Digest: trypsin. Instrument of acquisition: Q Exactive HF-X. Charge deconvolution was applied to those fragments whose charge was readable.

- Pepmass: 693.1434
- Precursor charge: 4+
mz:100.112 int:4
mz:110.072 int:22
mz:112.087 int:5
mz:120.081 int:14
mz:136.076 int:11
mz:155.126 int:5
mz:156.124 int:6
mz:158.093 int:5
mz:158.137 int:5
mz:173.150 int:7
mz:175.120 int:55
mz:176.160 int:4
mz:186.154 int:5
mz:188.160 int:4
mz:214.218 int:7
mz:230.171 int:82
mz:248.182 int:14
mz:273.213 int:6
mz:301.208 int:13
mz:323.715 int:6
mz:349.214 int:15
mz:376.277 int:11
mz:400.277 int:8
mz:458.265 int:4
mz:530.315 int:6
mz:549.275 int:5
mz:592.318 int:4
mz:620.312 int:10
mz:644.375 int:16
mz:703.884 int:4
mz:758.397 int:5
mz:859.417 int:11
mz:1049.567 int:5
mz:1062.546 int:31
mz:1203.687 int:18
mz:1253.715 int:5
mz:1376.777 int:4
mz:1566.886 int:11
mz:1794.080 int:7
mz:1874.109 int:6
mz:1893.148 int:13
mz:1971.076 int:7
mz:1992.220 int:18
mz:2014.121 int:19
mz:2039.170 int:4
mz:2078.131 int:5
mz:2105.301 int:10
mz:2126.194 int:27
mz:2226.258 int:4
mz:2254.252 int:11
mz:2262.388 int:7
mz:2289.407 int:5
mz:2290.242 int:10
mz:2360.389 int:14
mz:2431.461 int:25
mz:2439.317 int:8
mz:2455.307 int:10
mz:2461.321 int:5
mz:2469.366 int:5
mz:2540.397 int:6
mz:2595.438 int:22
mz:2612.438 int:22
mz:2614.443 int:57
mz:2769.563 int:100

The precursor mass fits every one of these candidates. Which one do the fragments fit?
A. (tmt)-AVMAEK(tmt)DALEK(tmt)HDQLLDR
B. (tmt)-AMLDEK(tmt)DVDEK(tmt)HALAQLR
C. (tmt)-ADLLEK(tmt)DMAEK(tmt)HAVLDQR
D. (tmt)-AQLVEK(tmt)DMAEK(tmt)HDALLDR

Chosen: A ((tmt)-AVMAEK(tmt)DALEK(tmt)HDQLLDR). Matched ions (b and y): 13 for A, 4 for B, 4 for C and 6 for D.

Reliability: very strong, 99%
Marked peaks: 175.120 -> y1, 644.375 -> y5, 1253.715 -> y8, 1566.886 -> y11, 2039.170 -> y13, 2469.366 -> y17, 301.208 -> b1, 400.277 -> b2, 1203.687 -> b7, 1874.109 -> b11, 2126.194 -> b13, 2254.252 -> b14, 2595.438 -> b17, 158.093 -> y1-NH3, 273.213 -> a1, 2226.258 -> a14, 2769.563 -> precursor, 110.072 -> immonium H, 112.087 -> immonium R-NH3, 230.171 -> cleaved tag